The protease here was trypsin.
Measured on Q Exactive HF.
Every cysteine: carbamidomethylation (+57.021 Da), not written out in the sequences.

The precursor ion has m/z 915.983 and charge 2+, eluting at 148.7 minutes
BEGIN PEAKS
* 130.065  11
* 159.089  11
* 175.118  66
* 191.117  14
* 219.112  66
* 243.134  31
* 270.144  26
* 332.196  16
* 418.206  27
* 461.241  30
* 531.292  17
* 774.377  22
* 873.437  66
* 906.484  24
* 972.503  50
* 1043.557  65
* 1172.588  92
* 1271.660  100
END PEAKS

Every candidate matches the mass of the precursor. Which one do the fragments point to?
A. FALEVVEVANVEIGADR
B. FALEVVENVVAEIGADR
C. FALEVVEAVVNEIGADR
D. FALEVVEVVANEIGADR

C - FALEVVEAVVNEIGADR.

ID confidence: almost certain
Peak labels:
  175.118 y(1)
  191.117 a(2)
  219.112 b(2)
  243.134 internal LE
  332.196 b(3)
  418.206 y(4)
  461.241 b(4)
  531.292 y(5)
  774.377 y(7)
  873.437 y(8)
  972.503 y(9)
  1043.557 y(10)
  1172.588 y(11)
  1271.660 y(12)